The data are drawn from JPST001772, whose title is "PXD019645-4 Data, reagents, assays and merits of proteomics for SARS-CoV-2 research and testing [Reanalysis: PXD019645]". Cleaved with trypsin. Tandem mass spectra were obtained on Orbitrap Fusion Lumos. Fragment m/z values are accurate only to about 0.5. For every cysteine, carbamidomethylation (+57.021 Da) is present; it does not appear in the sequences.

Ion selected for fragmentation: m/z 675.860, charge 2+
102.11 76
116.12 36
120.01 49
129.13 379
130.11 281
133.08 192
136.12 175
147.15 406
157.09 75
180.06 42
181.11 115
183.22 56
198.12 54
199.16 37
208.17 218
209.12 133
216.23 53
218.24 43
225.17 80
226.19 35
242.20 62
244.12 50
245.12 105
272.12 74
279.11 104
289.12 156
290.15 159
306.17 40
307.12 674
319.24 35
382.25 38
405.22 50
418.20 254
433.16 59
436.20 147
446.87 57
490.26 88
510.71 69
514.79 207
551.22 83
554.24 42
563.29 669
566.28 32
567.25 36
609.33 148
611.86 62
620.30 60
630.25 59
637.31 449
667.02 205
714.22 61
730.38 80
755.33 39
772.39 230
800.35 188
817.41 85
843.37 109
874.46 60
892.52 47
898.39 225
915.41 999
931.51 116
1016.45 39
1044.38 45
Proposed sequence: QPPPGGSGLLQGSR, probability 99%
Matched intensity: 25%
Neutral mass: 1349.705 Da
Stretches of unproven order: G8-Q11, G12-R14
Ion assignments: y12^2 = 563.29; b2-H2O = 208.17; y11^2 = 514.79; prec-H2O^2 = 667.02; y8-NH3 = 800.35; y10 = 931.51; y2-NH3 = 245.12; y8 = 817.41; y7 = 730.38; y1-H2O = 157.09; y13^2 = 611.86; y9 = 874.46; a2 = 198.12; y2-H2O = 244.12; b3-NH3 = 306.17; y3 = 319.24